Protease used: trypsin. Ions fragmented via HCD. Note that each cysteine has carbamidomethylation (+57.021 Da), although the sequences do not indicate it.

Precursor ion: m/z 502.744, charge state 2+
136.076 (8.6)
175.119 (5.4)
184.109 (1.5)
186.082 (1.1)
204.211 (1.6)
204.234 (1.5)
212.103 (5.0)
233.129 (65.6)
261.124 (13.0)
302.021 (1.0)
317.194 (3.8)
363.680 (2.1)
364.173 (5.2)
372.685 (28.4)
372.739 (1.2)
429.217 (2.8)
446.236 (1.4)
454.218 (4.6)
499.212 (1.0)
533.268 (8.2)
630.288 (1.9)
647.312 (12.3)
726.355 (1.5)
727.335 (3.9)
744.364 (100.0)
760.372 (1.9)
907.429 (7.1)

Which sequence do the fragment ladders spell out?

The uncharged mass of the precursor at m/z 502.744 (2+) is 1003.473 Da.

y series, C-terminal end first, starting from the mass of water plus a proton (19.018):
y1 175.119: +156.101 = R
y3 317.194: +142.075 = tentatively A + A
y4 446.236: +129.042 = E
y5 533.268: +87.032 = S
y6 647.312: +114.044 = N
y7 744.364: +97.052 = P
y8 907.429: +163.065 = Y
Intact peptide (MH+) less the final y ion: 97.05 = P

Together the steps give PYPNSE(142.075 Da)R, with each open stretch written as its mass.

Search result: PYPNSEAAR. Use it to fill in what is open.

The gap of 142.075 is AA, calculated 142.074.
Its calculated mass is 1003.472 Da, and the precursor gives 1003.473.

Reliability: 0.99
Peak annotations: 744.364 = y7 | 233.129 = a2 | 372.685 = y7^2 | 261.124 = b2 | 647.312 = y6 | 136.076 = imm(Y) | 533.268 = y5 | 907.429 = y8 | 175.119 = y1 | 364.173 = y7-NH3^2 | 212.103 = int. PN | 454.218 = y8^2 | 727.335 = y7-NH3 | 317.194 = y3 | 363.680 = y7-H2O^2 | 630.288 = y6-NH3 | 184.109 = int. PN-CO | 726.355 = y7-H2O | 446.236 = y4 | 499.212 = int. PNSEA